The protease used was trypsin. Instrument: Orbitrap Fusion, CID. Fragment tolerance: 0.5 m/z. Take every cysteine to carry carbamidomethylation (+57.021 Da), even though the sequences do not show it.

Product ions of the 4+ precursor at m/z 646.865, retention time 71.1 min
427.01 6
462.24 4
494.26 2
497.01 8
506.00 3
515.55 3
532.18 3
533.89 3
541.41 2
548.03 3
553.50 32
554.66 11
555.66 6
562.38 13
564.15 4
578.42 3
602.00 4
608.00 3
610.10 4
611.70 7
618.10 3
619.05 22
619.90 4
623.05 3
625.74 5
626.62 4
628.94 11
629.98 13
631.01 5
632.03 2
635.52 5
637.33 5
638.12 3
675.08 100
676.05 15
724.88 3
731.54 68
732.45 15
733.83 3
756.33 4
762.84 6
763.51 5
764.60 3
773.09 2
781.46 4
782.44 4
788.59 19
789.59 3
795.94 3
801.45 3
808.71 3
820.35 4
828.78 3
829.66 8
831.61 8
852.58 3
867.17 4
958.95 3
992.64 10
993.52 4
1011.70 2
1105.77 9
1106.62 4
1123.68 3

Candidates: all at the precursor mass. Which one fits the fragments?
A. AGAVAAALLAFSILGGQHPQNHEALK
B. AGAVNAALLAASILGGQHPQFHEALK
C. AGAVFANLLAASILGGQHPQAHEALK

Final answer: B, AGAVNAALLAASILGGQHPQFHEALK. A count of matched b and y ions gives 4 for A, 19 for B and 9 for C.

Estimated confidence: 99%
Annotation:
ion	m/z
y12 2+	675.08
y13 2+	731.54
y15 2+	831.61
b9	781.46
b10	852.58
b13	1123.68
b13 2+	562.38
b14 2+	619.05
b12-H2O	992.64
b13-H2O	1105.77
b13-H2O 2+	553.50